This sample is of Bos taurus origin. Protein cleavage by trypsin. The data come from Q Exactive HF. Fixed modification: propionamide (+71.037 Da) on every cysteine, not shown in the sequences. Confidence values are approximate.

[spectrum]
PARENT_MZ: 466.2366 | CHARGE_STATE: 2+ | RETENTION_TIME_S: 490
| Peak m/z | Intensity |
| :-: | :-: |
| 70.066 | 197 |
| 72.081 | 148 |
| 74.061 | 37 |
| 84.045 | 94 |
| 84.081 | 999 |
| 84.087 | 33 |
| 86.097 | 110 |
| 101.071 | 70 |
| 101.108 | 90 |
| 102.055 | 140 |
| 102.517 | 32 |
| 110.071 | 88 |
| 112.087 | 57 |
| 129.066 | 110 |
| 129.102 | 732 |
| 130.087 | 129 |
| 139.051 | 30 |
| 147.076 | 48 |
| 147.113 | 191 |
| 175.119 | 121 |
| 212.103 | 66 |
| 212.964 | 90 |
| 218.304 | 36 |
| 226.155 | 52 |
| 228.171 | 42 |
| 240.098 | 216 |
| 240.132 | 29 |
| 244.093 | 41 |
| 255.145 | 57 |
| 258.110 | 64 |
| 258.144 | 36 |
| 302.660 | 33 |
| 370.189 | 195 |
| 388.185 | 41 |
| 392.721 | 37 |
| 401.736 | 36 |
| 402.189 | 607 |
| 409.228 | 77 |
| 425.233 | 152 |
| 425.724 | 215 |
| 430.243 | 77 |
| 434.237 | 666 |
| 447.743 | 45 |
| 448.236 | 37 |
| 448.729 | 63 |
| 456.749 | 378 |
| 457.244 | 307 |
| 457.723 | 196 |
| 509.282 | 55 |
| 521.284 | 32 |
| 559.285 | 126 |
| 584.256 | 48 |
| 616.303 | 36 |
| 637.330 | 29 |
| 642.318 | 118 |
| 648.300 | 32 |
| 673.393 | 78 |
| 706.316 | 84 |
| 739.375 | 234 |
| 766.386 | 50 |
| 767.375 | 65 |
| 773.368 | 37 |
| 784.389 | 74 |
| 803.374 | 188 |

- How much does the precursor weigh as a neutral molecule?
  930.459 Da, calculated as (m/z − 1.00728) × 2.

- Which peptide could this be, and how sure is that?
  KPM(ox)ESAPR
Confidence: firm

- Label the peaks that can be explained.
  70.066: immonium P
84.045: immonium E-H2O
84.081: immonium K-NH3
101.108: a1
102.055: immonium E
112.087: immonium R-NH3
175.119: y1
226.155: b2
255.145: y2-NH3
370.189: y7-CH4SO^2
402.189: y7^2
430.243: y4
434.237: parent-CH4SO^2
457.723: parent-NH3^2
559.285: y5
642.318: y6-CH4SO
706.316: y6
739.375: y7-CH4SO
803.374: y7